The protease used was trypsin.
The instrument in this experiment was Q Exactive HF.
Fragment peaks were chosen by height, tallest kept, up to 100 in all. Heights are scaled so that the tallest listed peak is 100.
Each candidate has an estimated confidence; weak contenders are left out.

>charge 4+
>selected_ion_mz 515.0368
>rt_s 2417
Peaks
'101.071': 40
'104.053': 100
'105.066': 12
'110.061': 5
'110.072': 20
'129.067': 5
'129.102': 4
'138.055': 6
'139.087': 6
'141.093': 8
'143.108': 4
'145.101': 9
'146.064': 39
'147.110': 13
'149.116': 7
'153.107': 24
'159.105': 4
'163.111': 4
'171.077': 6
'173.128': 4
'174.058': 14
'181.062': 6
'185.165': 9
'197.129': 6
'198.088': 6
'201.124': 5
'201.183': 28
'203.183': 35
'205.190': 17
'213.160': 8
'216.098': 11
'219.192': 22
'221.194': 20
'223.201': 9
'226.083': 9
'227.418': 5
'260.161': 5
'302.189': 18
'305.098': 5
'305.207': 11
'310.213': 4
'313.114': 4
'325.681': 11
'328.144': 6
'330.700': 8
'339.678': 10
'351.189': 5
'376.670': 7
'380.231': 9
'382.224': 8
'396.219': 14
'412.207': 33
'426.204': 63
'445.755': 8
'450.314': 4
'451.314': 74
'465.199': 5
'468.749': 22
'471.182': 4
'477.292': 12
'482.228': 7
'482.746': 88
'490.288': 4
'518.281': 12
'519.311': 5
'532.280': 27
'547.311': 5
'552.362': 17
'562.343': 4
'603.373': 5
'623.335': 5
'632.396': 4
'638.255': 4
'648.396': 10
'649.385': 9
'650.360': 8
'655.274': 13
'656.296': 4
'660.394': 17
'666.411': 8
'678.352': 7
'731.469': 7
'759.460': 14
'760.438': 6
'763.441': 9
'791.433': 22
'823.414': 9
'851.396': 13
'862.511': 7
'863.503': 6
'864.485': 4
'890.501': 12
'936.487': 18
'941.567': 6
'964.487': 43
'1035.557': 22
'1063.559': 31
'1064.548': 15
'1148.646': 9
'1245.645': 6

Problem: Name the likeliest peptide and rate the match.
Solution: [Acetyl]-MMGHRPVLVLSQNTK[iTRAQ8plex]
Est. probability: 0.99

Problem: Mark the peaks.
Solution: 101.071 [imm(Q)], 104.053 [imm(M)], 110.072 [imm(H)], 146.064 [a1], 173.128 [internal LS-CO], 174.058 [b1], 185.165 [internal VL-CO], 197.129 [internal PV], 198.088 [internal SQ-H2O], 201.124 [internal LS], 213.160 [internal VL], 216.098 [internal SQ], 305.098 [b2], 310.213 [internal PVL], 328.144 [b5++], 351.189 [internal GHR], 376.670 [b6++], 426.204 [b7++], 451.314 [y1], 482.228 [internal MGHR], 482.746 [b8++], 490.288 [internal HRPV], 532.280 [b9++], 552.362 [y2], 623.335 [b11-H2O++], 638.255 [b5-NH3], 648.396 [y3-H2O], 649.385 [y3-NH3], 655.274 [b5], 666.411 [y3], 851.396 [b7], 864.485 [y5-NH3], 936.487 [a8], 964.487 [b8], 1035.557 [a9], 1063.559 [b9], 1245.645 [b11-H2O]

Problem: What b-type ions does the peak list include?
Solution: b1, b2, b5, b6, b7, b8 and b9.

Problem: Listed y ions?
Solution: y1, y2 and y3.

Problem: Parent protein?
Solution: T-complex protein 1 subunit gamma (CCT3, A0A452E968), residues 1 to 15; it is shared, with other genes numbering 3.

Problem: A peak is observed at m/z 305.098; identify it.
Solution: The annotation at m/z 305.098 is b2, which stands for the first 2 residues (MM), charge 1+.